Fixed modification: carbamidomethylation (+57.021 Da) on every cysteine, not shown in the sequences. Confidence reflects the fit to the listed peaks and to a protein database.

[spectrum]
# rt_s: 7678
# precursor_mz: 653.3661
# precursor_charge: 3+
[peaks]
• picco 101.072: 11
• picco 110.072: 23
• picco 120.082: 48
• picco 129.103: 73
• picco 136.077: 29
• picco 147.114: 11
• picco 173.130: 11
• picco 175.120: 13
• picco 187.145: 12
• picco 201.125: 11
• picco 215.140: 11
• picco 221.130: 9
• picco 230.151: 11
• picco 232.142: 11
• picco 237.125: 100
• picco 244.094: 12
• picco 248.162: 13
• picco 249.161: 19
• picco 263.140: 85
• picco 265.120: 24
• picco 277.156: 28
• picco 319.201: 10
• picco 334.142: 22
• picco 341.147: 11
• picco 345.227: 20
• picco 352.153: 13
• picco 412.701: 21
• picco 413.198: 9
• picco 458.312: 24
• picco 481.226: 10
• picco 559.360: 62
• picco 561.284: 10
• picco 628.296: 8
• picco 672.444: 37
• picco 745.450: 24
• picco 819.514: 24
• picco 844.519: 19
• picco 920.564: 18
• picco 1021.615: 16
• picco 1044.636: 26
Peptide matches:
1. TKENVHDLTTFLTLIGR: near certain
Elemental formula: C87H144N24O27 | Theoretical neutral mass: 1957.0633 Da | Mass error: +6.7 ppm | Share of listed intensity explained: 50% | Cleavages seen: 12 of 16 | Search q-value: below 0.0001 | From protein: Small ribosomal subunit protein mS41 (FYV4, Q5A8X7) | Neutral mass: 1957.076 Da
Peak assignments:
237.13,b4 2+
559.36,y5
120.08,Imm-F
672.44,y6
458.31,y4
819.51,y7
110.07,Imm-H
412.70,b7 2+
345.23,y3
920.56,y8
1021.62,y9
175.12,y1
244.09,int(EN)
187.15,int(LT-CO)
230.15,b2
232.14,y2
215.14,int(LT)
561.28,b10-H2O 2+

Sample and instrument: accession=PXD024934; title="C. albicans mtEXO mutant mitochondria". The sample comes from Candida albicans. Conditions of this sample: material: isolated mitochondria; extract: FASP trypsin digest. Proteins were cut into peptides with trypsin. Instrument: LTQ Orbitrap Elite (fragmentation by HCD).